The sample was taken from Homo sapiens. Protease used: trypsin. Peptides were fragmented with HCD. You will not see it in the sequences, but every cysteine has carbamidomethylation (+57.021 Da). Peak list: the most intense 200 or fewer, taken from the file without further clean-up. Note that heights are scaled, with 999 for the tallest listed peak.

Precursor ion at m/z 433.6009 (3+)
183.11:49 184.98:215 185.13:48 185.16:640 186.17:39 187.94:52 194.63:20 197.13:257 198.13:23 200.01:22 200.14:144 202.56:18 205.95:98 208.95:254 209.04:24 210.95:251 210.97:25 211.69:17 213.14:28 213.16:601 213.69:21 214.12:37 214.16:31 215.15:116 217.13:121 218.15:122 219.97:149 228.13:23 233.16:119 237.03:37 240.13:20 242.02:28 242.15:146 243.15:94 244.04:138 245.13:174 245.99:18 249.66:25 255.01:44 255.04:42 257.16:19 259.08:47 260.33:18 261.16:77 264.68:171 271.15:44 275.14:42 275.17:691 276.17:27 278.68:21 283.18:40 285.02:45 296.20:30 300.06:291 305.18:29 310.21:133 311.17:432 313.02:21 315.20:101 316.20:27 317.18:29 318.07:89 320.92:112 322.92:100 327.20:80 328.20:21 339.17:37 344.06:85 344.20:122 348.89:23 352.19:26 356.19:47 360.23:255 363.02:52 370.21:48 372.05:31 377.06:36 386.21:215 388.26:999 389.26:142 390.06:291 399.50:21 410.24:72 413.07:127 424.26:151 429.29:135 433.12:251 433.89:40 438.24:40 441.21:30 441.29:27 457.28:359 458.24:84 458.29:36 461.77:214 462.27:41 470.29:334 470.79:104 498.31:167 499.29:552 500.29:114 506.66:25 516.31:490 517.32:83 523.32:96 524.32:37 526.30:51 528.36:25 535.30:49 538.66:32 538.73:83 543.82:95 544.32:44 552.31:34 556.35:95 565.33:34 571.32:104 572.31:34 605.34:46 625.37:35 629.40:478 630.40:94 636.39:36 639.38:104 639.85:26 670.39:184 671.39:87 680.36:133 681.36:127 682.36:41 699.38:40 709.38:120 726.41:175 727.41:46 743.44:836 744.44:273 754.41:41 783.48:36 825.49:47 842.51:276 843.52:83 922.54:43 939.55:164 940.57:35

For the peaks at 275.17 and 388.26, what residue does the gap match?
For a gap of 113.09, the match is leucine or isoleucine (L/I), with residue mass 113.08.

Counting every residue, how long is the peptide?
The peptide is 12 residues long.

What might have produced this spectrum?
VLFPVNLQLGAK 0.99

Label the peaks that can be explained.
388.26 = y4 | 743.44 = y7 | 275.17 = y3 | 185.16 = a2 | 213.16 = b2 | 499.29 = y5-NH3 | 516.31 = y5 | 629.40 = y6 | 311.17 = internal PVN | 457.28 = b4 | 470.29 = y9^2 | 842.51 = y8 | 744.44 = y7+i | 197.13 = internal PV | 360.23 = b3 | 461.77 = y9-NH3^2 | 670.39 = b6 | 726.41 = y7-NH3 | 245.13 = internal FP | 424.26 = internal PVNL | 242.15 = internal LQ | 200.14 = y2-H2O | 389.26 = y4+i | 429.29 = a4 | 344.20 = internal FPV | 218.15 = y2 | 217.13 = internal FP-CO | 233.16 = internal LF-CO | 500.29 = y5-NH3+i | 470.79 = y9^2+i | 315.20 = y6^2 | 556.35 = b5 | 543.82 = y10^2 | 630.40 = y6+i | 671.39 = b6+i | 517.32 = y5+i | 327.20 = internal VNL | 261.16 = internal LF | 370.21 = internal QLGA | 825.49 = y8-NH3 | 356.19 = internal NLQ | 727.41 = y7-NH3+i | 544.32 = y10^2+i | 922.54 = y9-NH3 | 462.27 = y9-NH3^2+i | 186.17 = a2+i | 214.12 = internal VN | 783.48 = b7 | 552.31 = internal PVNLQ | 214.16 = internal LQ-CO | 528.36 = a5 | 198.13 = internal PV+i | 228.13 = internal NL | 194.63 = y4^2

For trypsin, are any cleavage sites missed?
Zero.

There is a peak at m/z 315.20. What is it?
The signal at m/z 315.20 is annotated y6^2: the last 6 residues (LQLGAK), charge 2+.